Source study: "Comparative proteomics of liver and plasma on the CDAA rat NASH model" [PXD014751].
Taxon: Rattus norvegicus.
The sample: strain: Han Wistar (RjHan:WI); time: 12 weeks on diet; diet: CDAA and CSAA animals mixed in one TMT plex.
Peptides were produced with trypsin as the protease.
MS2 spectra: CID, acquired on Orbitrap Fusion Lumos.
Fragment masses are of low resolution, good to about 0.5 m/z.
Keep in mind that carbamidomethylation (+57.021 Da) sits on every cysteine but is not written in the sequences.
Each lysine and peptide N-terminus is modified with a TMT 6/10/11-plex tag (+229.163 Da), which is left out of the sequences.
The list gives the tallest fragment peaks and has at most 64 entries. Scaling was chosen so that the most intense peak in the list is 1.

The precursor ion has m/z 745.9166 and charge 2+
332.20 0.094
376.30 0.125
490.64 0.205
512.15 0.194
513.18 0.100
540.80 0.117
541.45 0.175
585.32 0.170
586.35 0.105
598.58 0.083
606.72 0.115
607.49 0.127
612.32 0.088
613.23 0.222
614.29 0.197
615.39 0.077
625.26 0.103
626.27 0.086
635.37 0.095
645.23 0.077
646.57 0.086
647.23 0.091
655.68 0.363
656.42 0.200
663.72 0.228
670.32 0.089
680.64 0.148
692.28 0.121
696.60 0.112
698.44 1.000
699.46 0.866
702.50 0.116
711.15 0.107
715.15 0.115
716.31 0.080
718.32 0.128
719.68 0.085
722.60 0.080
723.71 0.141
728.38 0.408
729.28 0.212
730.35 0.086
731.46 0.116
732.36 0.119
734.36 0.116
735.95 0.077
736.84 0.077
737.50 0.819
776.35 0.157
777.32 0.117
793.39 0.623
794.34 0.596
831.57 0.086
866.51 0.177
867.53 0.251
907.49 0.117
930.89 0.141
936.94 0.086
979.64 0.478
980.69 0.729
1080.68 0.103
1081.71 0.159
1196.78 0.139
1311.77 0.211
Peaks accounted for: 512.15 is y4; 625.26 is y5 +L; 793.39 is y7 +PA; 585.32 is b3 +IEL; 698.44 is b4 +L; 866.51 is b6 +PA; 979.64 is b7 +L; 1080.68 is b8 +T; 776.35 is y7-NH3; 736.84 is prec-H2O(2+)
Best match: IELLPALTDNY
Match probability: 0.99
Lower-ranked matches: -
PTMs: only the fixed ones
Bond coverage: 5 of 10
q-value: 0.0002
Source protein: Hydroxyacylglutathione hydrolase, mitochondrial (Hagh, O35952)
Protein positions: 52-62
Organism: Rattus norvegicus
Measured neutral mass: 1489.819 Da
Peptide ends: one end was not made by the enzyme
Order not fixed by the main ion series: I1-L3, P5-A6, D9-Y11